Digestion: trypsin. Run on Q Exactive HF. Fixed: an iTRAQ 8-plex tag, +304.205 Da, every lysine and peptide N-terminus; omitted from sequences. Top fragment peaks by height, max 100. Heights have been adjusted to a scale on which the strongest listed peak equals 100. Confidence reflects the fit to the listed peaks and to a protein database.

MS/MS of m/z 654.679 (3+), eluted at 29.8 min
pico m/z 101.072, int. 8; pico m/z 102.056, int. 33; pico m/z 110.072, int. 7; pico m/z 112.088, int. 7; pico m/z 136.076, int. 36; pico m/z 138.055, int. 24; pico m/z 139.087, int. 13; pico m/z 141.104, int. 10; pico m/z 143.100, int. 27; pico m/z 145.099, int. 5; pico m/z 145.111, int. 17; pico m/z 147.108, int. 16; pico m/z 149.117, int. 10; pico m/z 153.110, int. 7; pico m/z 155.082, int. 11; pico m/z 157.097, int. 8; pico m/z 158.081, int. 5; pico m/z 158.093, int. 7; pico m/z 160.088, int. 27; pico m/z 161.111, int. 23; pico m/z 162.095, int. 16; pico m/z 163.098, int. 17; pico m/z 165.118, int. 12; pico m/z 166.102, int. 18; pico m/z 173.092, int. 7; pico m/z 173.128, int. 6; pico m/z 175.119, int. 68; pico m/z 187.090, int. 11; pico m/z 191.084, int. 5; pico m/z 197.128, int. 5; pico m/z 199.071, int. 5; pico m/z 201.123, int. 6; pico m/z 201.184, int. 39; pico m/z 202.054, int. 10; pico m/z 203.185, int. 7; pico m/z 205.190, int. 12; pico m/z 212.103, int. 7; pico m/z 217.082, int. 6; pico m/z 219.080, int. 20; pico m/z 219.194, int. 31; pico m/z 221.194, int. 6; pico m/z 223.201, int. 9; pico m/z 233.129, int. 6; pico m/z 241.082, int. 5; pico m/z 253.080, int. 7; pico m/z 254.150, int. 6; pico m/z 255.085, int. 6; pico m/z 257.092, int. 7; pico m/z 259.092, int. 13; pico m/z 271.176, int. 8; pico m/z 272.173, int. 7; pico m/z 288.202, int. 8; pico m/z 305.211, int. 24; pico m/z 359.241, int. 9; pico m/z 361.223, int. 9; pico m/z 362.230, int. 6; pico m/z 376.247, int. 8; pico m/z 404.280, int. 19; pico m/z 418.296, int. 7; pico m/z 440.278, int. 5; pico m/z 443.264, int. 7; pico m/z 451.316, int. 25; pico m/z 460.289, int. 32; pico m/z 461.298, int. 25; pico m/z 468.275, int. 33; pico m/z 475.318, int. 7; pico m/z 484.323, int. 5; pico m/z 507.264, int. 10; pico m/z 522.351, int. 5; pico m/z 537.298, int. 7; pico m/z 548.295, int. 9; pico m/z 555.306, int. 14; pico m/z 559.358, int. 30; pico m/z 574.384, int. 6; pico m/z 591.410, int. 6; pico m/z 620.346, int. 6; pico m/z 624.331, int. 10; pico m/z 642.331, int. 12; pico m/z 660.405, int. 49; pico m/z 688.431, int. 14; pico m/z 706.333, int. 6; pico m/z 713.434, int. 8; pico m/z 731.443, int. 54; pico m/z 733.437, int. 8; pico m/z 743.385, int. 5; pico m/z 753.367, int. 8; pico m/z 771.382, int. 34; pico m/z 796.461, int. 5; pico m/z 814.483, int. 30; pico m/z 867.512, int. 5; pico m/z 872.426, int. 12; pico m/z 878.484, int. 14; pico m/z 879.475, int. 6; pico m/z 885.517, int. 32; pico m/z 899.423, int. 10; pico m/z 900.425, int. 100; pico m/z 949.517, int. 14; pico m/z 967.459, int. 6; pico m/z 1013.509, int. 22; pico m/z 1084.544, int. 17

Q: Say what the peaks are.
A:
- 102.06: Imm-E
- 112.09: Imm-R-NH3
- 136.08: Imm-Y
- 155.08: internal AT-H2O
- 158.09: y1-NH3
- 173.09: internal AT
- 173.13: internal TV-CO
- 175.12: y1
- 191.08: internal AM(+15.99)-CO
- 199.07: internal SE-H2O
- 201.12: internal TV
- 217.08: internal SE
- 219.08: internal AM(+15.99)
- 241.08: internal EE-H2O
- 259.09: internal EE
- 271.18: y2-NH3
- 288.20: y2
- 305.21: whole tag
- 359.24: y3
- 440.28: a1
- 443.26: y4-NH3
- 460.29: y4
- 468.28: b1
- 537.30: b2-H2O
- 555.31: b2
- 559.36: y5
- 624.33: b3-H2O
- 642.33: b3
- 660.41: y6
- 713.43: y7-H2O
- 731.44: y7
- 743.39: a4
- 753.37: b4-H2O
- 771.38: b4
- 814.48: y8-CH4SO
- 872.43: a5
- 878.48: y8
- 885.52: y9-CH4SO
- 900.43: b5
- 949.52: y9
- 1013.51: b6
- 1084.54: b7

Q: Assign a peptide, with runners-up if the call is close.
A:
1. YSSEEIAM(+15.99)ATVTALR (prob. 99%)

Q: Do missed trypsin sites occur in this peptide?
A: Zero.

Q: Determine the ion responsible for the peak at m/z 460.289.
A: The identity of the m/z 460.289 peak is y4: the last 4 residues (TALR), charge 1+.

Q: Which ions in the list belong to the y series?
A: y1, y2, y3, y4, y5, y6, y7, y8 and y9.

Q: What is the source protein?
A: Fructose-bisphosphate aldolase (A0A3Q1ERN4), residues 244 to 258.